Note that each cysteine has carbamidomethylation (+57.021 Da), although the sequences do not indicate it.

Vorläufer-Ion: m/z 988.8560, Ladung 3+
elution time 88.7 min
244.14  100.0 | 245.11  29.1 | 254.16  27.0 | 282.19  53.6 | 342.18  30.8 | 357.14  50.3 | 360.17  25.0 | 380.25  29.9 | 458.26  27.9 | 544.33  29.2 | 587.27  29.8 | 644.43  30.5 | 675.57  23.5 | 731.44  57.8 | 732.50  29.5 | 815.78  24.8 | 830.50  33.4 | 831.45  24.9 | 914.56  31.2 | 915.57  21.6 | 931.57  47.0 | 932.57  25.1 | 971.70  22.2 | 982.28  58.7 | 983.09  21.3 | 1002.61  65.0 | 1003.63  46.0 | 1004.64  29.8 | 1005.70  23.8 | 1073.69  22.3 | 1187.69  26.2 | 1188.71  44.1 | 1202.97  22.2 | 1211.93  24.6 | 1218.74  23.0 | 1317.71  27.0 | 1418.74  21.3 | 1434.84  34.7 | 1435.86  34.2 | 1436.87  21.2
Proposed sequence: [+27.9949]-FSPPSPPGKPVVTDITENAATVSWTLPK
Certainty: likely
Close rivals: FS[+27.9949]PPSPPGKPVVTDITENAATVSWTLPK, unlikely
Source protein: Titin (TTN, Q8WZ42) | Residues: 18628-18655
Fragment ions for the first candidate:
  244.14 y2 +PK
  357.14 y3 +L
  458.26 y4 +T
  644.43 y5 +W
  731.44 y6 +S
  830.50 y7 +V
  931.57 y8 +T
  1002.61 y9 +A
  1073.69 y10 +A
  1187.69 y11 +N
  360.17 b3 +[+27.9949]-FSP
  544.33 b5 +PS
  1218.74 b12
  1434.84 b14 +TD
  982.28 b19(2+)
  342.18 b3-H2O
  914.56 y8-NH3 or y17-H2O(2+)
  732.50 y6+i
  932.57 y8+i
  1003.63 y9+i
  1435.86 b14+i

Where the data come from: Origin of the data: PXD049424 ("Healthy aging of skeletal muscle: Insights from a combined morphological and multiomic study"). The sample is from Homo sapiens. The sample: material: skeletal muscle biopsy; clinical group: healthy (no neuromuscular disorder); extract: whole tissue protein lysate, tryptic digest. Digestion protease: trypsin. Instrument = Orbitrap Fusion Lumos; fragmentation = HCD. Fragment masses are of low resolution, good to about 0.5 m/z.